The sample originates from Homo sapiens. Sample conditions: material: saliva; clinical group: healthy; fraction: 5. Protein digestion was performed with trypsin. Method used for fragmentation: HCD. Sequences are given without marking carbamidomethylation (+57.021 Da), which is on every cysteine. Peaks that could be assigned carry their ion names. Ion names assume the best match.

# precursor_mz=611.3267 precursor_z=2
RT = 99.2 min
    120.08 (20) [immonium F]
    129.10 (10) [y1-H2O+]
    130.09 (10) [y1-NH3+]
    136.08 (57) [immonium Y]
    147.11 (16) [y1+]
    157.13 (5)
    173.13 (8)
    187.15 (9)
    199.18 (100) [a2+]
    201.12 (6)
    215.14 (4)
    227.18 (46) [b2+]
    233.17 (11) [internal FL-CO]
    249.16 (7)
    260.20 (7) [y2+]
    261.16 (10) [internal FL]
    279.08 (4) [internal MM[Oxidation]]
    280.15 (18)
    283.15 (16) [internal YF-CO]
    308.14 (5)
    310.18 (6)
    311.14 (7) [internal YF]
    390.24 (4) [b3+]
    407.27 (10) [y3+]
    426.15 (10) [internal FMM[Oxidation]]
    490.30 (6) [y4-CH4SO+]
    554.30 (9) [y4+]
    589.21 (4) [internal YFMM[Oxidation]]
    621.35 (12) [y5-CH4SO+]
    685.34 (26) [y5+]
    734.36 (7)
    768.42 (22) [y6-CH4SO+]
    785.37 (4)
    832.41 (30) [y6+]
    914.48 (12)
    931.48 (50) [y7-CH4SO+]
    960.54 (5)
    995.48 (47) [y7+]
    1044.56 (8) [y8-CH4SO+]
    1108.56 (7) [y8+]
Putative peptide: LLYFMM[Oxidation]FLK
Reliability: 0.95
Not ruled out: none close
Mods: oxidation on M6 | Theoretical neutral mass: 1220.6338 Da | Precursor error: +4.2 ppm | Matched intensity: 85% | Protein's organism: Homo sapiens | Neutral mass: 1220.639 Da | Order taken from the database: none